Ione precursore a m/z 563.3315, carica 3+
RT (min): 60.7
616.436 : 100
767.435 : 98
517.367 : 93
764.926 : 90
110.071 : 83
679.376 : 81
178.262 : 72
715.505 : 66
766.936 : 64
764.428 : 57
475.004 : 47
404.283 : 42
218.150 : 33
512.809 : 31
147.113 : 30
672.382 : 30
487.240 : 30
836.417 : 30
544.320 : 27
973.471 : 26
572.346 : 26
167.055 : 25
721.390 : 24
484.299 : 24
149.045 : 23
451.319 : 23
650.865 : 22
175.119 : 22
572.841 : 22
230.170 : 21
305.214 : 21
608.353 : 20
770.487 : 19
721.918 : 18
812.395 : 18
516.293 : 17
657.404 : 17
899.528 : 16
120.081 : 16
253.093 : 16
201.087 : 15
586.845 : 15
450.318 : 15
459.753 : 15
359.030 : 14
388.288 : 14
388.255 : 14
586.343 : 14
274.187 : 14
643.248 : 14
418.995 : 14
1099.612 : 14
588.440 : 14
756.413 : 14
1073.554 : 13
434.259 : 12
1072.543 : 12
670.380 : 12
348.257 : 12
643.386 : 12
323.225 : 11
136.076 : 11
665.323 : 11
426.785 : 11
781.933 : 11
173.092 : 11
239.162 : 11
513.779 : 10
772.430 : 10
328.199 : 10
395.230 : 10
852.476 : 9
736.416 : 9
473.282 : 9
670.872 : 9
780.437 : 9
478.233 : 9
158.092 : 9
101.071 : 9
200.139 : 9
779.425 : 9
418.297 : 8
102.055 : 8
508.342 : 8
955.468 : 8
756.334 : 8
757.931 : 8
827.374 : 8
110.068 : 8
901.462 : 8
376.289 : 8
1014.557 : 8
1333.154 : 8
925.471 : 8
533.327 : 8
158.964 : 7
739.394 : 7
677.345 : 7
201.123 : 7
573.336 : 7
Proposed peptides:
- [+304.2071]-QRAEELLAQLGR (highly likely)
Error: +1.5 ppm | Protein match: Myosin-14 (Myh14, Q6URW6) | Protein positions: 1097-1108 | Taxon: Mus musculus | Stretches of unproven order: Q1-R2, A3-E4, L10-G11
Peaks accounted for:
101.071: immonium Q
102.055: immonium E
158.092: y1-NH3
175.119: y1
305.214: cleaved tag
328.199: y3-NH3
395.230: b4++
459.753: b5++
473.282: y4
516.293: b6++
544.320: y5
572.346: b2-NH3
572.841: b7++
608.353: b8++
643.386: b3-NH3
657.404: y6
672.382: b9++
770.487: y7
772.430: b4-NH3
899.528: y8
901.462: b5-NH3
1014.557: b6-NH3
1099.612: y10

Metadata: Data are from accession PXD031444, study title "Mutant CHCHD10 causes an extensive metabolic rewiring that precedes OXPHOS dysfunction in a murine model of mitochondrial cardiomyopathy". This sample is of Mus musculus origin. Sample details: material: heart. Proteins were proteolysed with trypsin. For these measurements the instrument was Orbitrap Fusion Lumos and fragmentation was done by HCD.